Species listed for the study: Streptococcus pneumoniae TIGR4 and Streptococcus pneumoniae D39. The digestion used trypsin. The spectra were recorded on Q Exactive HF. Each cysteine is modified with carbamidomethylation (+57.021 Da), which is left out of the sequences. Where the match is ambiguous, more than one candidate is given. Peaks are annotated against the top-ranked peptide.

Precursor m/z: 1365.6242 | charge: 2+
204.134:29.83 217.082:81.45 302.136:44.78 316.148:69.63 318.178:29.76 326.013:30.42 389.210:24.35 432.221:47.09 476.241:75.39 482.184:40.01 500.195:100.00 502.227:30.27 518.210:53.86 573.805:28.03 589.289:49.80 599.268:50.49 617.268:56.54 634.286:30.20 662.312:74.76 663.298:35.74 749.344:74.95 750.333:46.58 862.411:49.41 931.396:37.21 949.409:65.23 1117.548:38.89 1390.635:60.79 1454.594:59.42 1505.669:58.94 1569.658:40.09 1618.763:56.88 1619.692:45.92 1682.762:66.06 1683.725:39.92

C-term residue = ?
K (lysine).

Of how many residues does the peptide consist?
Number of residues: 27.

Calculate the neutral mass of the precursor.
Subtract 1.00728 from the m/z and multiply the result by 2: 2729.234 Da.

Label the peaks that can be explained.
204.134 -> y2 +GK, 318.178 -> y3 +N, 389.210 -> y4 +A, 476.241 -> y5 +S, 662.312 -> y7 +GE, 749.344 -> y8 +S, 862.411 -> y9 +L, 1569.658 -> y16, 1682.762 -> y17 +I, 217.082 -> b2 +SE, 316.148 -> b3 +V, 518.210 -> b5 +SD, 617.268 -> b6 +V, 949.409 -> b9 +FNA, 1117.548 -> y12-64, 1390.635 -> y15-64, 1505.669 -> y16-64, 500.195 -> b5-18, 599.268 -> b6-18, 432.221 -> VFNA internal

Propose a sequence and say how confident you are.
#1 SEVSDVFNAVIDGTDATM(+15.99)LSGESANGK | firm

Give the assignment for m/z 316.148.
Identity of m/z 316.148: b3 - the first 3 residues (SEV), charge 1+.

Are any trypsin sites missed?
No, none.

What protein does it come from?
Pyruvate kinase (pyk, A0A0H2ZQE0, Streptococcus pneumoniae), residues 321 to 347.

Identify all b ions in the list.
b2, b3, b5, b6 and b9.